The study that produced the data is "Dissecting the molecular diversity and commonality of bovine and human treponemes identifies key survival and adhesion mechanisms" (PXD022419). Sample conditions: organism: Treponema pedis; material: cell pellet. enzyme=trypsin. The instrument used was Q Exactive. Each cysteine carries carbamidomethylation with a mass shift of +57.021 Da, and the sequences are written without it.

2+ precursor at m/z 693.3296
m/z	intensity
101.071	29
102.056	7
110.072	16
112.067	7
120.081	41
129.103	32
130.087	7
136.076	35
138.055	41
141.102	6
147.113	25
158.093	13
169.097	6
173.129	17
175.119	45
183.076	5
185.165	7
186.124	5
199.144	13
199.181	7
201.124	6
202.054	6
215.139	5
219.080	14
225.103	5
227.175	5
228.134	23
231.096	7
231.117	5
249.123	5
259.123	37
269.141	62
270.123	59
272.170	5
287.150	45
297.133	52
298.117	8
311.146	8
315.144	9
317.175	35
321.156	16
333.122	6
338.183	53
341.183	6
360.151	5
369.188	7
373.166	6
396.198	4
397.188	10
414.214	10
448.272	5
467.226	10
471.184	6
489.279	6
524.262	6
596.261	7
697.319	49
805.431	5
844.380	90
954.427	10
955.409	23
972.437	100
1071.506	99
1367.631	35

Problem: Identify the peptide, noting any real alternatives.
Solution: QWVQFTEEYR [confident]

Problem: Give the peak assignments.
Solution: 101.07 a1; 102.06 E immonium; 120.08 F immonium; 136.08 Y immonium; 158.09 y1-NH3; 175.12 y1; 228.13 internal-VQ; 231.10 internal-TE; 249.12 internal-FT; 287.15 a2; 297.13 b2-H2O; 298.12 b2-NH3; 315.14 b2; 321.16 y2-NH3; 338.18 y2; 396.20 b3-H2O; 397.19 b3-NH3; 414.21 b3; 467.23 y3; 524.26 b4-H2O; 596.26 y4; 697.32 y5; 844.38 y6; 954.43 y7-H2O; 955.41 y7-NH3; 972.44 y7; 1071.51 y8

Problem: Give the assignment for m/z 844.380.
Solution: m/z 844.380, ion y6, the last 6 residues (FTEEYR), charge 1+.